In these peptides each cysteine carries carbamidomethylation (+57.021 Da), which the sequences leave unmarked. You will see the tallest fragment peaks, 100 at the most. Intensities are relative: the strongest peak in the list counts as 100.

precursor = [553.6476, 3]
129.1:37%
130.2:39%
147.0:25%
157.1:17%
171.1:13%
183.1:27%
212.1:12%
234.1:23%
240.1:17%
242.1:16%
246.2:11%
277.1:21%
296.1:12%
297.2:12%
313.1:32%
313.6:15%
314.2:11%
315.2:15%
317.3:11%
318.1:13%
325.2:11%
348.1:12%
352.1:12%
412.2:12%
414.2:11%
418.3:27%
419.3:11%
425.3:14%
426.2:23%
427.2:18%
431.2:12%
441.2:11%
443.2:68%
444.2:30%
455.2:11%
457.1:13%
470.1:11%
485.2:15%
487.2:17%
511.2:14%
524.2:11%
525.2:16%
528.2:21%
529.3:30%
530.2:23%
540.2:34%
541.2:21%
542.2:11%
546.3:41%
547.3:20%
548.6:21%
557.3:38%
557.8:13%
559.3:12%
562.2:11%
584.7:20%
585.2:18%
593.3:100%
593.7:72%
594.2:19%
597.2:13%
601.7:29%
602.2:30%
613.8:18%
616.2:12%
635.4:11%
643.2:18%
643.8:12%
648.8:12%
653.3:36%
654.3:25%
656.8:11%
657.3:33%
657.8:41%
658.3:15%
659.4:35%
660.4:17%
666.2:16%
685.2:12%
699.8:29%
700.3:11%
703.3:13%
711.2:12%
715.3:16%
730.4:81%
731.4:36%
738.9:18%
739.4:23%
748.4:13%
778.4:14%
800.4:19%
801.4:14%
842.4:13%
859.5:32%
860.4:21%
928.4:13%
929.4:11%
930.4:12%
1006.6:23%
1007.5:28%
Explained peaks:
* 730.4 = y7
* 443.2 = b3
* 546.3 = y5
* 557.3 = b9++
* 129.1 = y1-H2O
* 653.3 = b5
* 731.4 = y7 13C
* 659.4 = y6
* 540.2 = b4
* 859.5 = y8
* 529.3 = y5-NH3
* 418.3 = y4
* 147.0 = y1
* 1006.6 = y9
* 426.2 = b3-NH3
* 860.4 = y8 13C
* 800.4 = b6
* 660.4 = y6 13C
* 315.2 = b2
* 246.2 = y2
* 317.3 = y3
Best candidate: KWQPIFEALQTAVK
Reliability: 99%
Molecular formula: C79H123N19O20
Calculated mass: 1657.9192 Da
Mass error: +1.1 ppm
Share of listed intensity explained: 31%
Cleavages seen: 12 of 13
Taxon: Trichodesmium erythraeum
Order not shown by the fragments: K1-W2

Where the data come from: The sample was prepared from Trichodesmium erythraeum IMS101. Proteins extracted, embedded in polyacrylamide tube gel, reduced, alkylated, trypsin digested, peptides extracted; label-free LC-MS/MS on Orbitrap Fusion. Sample details: strain: IMS101. Enzymatic digestion was performed using trypsin. The mass spectrometer was Orbitrap Fusion. Fragments were measured at unit resolution, so match them within 0.5 m/z.